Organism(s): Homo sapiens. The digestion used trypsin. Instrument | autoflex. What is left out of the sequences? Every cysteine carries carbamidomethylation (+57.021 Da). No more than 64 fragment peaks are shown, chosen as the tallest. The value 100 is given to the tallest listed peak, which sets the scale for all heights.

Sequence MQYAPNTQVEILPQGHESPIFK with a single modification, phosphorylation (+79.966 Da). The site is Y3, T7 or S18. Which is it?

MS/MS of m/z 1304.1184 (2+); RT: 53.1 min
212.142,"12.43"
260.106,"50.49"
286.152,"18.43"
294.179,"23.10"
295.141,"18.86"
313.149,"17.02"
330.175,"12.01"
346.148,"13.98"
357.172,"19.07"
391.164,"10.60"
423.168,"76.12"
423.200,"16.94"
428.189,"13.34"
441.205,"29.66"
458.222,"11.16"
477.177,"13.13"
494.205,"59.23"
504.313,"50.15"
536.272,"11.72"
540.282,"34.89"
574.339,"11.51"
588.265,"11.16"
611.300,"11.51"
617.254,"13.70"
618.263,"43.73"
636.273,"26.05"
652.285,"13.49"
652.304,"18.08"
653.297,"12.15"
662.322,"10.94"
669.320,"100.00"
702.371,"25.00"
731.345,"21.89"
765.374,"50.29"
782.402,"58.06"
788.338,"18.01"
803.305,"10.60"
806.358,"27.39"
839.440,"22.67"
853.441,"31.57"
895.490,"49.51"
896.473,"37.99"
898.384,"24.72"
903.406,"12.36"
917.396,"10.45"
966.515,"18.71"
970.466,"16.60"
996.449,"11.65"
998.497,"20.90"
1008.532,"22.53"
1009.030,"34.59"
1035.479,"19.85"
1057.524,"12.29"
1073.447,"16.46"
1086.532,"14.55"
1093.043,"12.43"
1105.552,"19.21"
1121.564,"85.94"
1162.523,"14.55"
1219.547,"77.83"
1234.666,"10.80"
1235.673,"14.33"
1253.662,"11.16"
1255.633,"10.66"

With the modification at S18, the peptide reads MQYAPNTQVEILPQGHES[Phospho]PIFK. Ion evidence (b7 at 806.358, b10 at 1162.523 and y10 at 1219.547) fits S18, not T7. S18 fits b3 at 423.168, b4 at 494.205 and y10 at 1219.547; the alternative, Y3, fails to.

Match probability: 0.99
Fragment annotation:
m/z 294.18: y2 +FK
m/z 504.31: y4 +PI
m/z 1219.55: y10
m/z 1057.52: y18^2+
m/z 1093.04: y19^2+ +A
m/z 260.11: b2 +MQ
m/z 423.17: b3 +Y
m/z 494.21: b4 +A
m/z 806.36: b7 +PNT
m/z 1162.52: b10 +QVE
m/z 653.30: y5-18
m/z 702.37: y6-98
m/z 839.44: y7-98
m/z 896.47: y8-98
m/z 1121.56: y10-98
m/z 1234.67: y11-98
m/z 1008.53: y18-98^2+
m/z 477.18: b4-17
m/z 788.34: b7-18
m/z 917.40: b8-17
m/z 295.14: int(PNT-18)
m/z 313.15: int(PNT)
m/z 441.21: int(PNTQ)
m/z 458.22: int(TQVE)
m/z 669.32: int(PNTQVE)
m/z 1009.03: y18-98^2+ isotope
m/z 1235.67: y11-98 isotope